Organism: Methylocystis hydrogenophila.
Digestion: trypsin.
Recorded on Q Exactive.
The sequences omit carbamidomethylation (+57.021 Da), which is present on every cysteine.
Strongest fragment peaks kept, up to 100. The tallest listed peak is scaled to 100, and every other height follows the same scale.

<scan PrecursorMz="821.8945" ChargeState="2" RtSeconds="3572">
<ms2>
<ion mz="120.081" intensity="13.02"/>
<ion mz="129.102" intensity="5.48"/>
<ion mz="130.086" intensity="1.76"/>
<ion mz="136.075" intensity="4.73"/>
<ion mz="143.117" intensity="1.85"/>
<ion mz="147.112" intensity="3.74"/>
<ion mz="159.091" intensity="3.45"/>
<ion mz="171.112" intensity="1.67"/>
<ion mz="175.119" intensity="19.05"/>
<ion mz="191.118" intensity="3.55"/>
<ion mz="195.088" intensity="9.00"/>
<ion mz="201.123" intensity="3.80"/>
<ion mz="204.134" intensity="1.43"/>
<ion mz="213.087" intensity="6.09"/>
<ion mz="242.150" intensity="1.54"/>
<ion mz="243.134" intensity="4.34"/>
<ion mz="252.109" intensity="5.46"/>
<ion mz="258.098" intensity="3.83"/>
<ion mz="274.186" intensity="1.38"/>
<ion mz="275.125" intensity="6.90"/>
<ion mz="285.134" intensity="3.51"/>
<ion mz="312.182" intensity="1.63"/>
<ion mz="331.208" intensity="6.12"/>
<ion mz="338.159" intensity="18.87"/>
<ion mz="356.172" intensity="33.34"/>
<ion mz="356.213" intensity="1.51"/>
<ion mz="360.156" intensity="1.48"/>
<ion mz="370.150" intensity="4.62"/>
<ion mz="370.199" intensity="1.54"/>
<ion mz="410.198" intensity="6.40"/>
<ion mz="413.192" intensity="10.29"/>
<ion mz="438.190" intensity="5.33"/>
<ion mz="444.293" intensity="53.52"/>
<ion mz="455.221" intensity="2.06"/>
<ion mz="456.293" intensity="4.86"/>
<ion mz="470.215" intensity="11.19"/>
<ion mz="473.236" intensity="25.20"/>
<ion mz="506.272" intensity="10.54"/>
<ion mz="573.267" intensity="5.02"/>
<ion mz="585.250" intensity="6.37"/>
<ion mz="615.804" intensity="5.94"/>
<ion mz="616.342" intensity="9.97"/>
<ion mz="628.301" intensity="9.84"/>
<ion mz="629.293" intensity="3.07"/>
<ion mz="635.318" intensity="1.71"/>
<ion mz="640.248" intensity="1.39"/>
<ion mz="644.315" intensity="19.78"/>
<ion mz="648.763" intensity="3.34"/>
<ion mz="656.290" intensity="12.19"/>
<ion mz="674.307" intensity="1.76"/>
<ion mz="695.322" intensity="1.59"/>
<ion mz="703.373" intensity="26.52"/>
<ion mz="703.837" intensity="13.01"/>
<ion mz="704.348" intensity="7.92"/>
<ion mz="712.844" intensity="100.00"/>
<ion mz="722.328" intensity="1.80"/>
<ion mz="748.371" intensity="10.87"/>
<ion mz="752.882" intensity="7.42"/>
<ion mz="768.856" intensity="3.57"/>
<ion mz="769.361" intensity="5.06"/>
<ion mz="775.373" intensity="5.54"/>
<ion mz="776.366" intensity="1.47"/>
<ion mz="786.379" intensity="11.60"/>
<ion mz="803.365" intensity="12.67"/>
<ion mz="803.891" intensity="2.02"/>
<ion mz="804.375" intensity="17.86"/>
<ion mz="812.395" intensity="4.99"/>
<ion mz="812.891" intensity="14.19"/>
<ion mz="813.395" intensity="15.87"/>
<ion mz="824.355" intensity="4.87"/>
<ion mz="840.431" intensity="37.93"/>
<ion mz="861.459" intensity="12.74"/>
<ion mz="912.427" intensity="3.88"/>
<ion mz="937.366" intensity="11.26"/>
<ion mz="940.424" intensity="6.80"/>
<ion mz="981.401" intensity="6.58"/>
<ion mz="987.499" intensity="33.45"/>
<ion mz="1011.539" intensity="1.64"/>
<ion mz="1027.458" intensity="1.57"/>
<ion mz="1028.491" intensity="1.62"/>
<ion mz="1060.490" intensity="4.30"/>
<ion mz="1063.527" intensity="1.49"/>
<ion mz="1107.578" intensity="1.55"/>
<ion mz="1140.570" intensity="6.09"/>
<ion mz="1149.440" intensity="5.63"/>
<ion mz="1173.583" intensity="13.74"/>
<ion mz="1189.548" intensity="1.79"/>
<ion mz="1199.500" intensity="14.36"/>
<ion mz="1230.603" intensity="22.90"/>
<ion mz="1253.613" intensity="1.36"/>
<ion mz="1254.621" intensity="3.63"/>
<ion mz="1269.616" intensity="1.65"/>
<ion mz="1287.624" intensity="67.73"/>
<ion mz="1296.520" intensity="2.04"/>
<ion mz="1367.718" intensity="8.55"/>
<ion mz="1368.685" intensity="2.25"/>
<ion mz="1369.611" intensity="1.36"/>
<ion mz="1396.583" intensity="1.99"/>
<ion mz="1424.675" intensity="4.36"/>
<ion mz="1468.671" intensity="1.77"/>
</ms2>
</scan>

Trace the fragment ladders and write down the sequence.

The neutral mass is 1641.774 Da for the 2+ precursor at m/z 821.8945.

Series: y; read from: C-terminus; start: water plus a proton (19.018):
y1 175.119: +156.101 = R
y2 274.186: +99.067 = V
y3 331.208: +57.022 = G
y4 444.293: +113.085 = L/I
y6 616.342: +172.049 = a gap (could be D + G, in either order)
y7 703.373: +87.031 = S
y8 840.431: +137.058 = H
y9 987.499: +147.068 = F
y10 1173.583: +186.084 = W
y11 1230.603: +57.020 = G
y12 1287.624: +57.021 = G
y13 1424.675: +137.051 = H
The gap from the last y ion to the whole peptide (MH+) is 218.11, which corresponds to a gap (could be A + F, in either order)

b-ion series, N-terminus onward, starting at 1.007 (a proton):
b? 356.172: +355.165 = a gap that this step does not resolve
b? 413.192: +57.020 = G
b? 470.215: +57.023 = G
b? 656.290: +186.075 = W
b? 803.365: +147.075 = F
b? 940.424: +137.059 = H
b? 1027.458: +87.034 = S
b? 1199.500: +172.042 = a gap (could be D + G, in either order)
b? 1369.611: +170.111 = a gap (could be A + V, or G + L/I, in either order)
b? 1468.671: +99.060 = V
Step from the last b ion to MH+ less water: 156.10 = R

Putting the steps together: (218.11 Da)HGGWFHS(172.042 Da)LGVR. This is not a full sequence. L = Leu or Ile.

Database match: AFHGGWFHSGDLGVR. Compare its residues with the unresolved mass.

AF accounts for the 218.11 gap (calc. 218.106).
GD accounts for the 172.042 gap (calc. 172.048).
Calculated mass 1641.780 Da; observed 1641.774 Da.

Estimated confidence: very high
What each peak is: {"120.081": "Imm-F", "143.117": "int. LG-28", "159.091": "Imm-W", "171.112": "int. LG", "175.119": "y1", "191.118": "a2", "195.088": "int. HG", "252.109": "int. HGG", "274.186": "y2", "285.134": "int. FH", "331.208": "y3", "338.159": "b3-18", "356.172": "b3", "413.192": "b4", "438.190": "int. HGGW", "444.293": "y4", "470.215": "b5", "615.804": "y11^2", "616.342": "y6", "628.301": "a6", "644.315": "y12^2", "656.290": "b6", "703.373": "y7", "703.837": "y13-18^2", "712.844": "y13^2", "775.373": "a7", "786.379": "y14^2", "803.365": "b7", "812.891": "prec-18^2", "813.395": "prec-18^2 iso1", "840.431": "y8", "912.427": "a8", "940.424": "b8", "987.499": "y9", "1027.458": "b9", "1173.583": "y10", "1199.500": "b11", "1230.603": "y11", "1269.616": "y12-18", "1287.624": "y12", "1369.611": "b13", "1424.675": "y13", "1468.671": "b14"}